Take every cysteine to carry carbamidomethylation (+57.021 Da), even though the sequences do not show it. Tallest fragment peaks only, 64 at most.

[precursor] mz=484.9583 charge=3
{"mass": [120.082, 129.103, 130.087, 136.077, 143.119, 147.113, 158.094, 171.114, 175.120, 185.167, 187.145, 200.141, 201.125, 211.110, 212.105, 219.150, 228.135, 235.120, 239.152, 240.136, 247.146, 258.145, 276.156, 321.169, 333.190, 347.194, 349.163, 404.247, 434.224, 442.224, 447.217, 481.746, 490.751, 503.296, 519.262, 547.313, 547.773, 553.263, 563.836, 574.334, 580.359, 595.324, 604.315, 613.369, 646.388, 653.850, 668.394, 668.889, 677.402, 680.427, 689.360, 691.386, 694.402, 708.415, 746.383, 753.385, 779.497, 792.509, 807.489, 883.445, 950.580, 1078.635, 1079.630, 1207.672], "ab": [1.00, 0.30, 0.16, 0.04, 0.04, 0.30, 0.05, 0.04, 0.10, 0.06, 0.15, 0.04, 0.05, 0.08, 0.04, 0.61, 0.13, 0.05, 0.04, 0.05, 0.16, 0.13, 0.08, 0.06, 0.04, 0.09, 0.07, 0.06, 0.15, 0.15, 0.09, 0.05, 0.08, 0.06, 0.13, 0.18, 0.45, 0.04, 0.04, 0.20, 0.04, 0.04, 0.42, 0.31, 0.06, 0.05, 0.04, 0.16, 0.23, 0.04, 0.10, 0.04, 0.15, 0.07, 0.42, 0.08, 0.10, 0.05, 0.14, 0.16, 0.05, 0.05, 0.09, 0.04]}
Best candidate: VQVRPNIVLSAEK, very high, 99%
Modified residues: none
Molecular formula: C64H113N19O19
Monoisotopic mass: 1451.8460 Da
Precursor mass error: +4.9 ppm
Share of listed intensity explained: 35%
Backbone bonds with an ion: 11 of 12
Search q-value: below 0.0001
Observed mass: 1451.853 Da
Order not shown by the fragments: R4-P5
Identified fragments:
ion	m/z
y1-H2O	129.10
y1-NH3	130.09
y1	147.11
a2	200.14
b2-NH3	211.11
b2	228.14
y2-H2O	258.15
y2	276.16
y3	347.19
b7(2+)	404.25
y4	434.22
y5	547.31
y10(2+)	563.84
b5	580.36
y11(2+)	613.37
y6	646.39
y12-H2O(2+)	668.39
y12-NH3(2+)	668.89
y12(2+)	677.40
b6	694.40
a7	779.50
b7	807.49

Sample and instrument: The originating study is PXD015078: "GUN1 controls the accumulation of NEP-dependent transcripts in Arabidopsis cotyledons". The analysed material came from Arabidopsis thaliana. Sample details: strain: Col-0; genotype: wild type; material: seedlings (cotyledons); treatment: none (no lincomycin); time: 6 days after sowing; extract: soluble protein fraction. Digest: trypsin. The instrument used was Q Exactive.